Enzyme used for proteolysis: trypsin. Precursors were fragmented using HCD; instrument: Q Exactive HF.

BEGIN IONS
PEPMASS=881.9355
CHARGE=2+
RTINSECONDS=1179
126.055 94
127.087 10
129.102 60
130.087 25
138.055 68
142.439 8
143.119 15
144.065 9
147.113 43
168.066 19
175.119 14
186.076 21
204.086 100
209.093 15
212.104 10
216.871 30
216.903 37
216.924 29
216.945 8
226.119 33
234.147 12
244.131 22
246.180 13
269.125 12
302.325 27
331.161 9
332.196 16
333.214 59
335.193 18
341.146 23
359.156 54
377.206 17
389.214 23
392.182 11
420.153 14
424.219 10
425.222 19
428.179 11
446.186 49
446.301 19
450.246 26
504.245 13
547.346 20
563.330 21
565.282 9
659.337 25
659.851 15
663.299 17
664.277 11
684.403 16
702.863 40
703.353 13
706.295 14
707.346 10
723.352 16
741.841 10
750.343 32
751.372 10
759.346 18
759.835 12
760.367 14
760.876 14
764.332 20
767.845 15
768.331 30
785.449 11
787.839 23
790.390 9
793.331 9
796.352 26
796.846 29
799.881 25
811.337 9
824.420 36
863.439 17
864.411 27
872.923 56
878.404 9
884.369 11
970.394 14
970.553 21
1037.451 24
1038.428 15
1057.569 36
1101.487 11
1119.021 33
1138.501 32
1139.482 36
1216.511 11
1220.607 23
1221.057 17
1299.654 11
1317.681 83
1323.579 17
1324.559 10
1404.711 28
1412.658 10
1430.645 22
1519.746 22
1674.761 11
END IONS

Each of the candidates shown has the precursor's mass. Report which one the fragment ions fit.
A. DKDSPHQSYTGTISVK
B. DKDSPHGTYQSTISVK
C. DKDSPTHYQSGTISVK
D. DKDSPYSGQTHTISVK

Best fit: D
Number of matched b and y ions: 19 for A, 19 for B, 19 for C and 24 for D.

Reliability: 99%
Fragment matches: y1 at 147.11, y2 at 246.18, y3 at 333.21, y4 at 446.30, y5 at 547.35, y6 at 684.40, y7 at 785.45, y10 at 1057.57, y11 at 1220.61, y12 at 1317.68, y12²⁺ at 659.34, y13 at 1404.71, y13²⁺ at 702.86, y14 at 1519.75, y14²⁺ at 760.37, y15²⁺ at 824.42, b2 at 244.13, b3 at 359.16, b4 at 446.19, b6 at 706.30, b7 at 793.33, b11 at 1216.51, b13 at 1430.65, b14²⁺ at 759.35, y1-H2O at 129.10, y1-NH3 at 130.09, y12-H2O at 1299.65, y14-H2O²⁺ at 751.37, b2-H2O at 226.12, b3-H2O at 341.15, b4-H2O at 428.18, b13-H2O at 1412.66, b14-H2O²⁺ at 750.34, b15-H2O²⁺ at 799.88, a3 at 331.16, precursor-H2O²⁺ at 872.92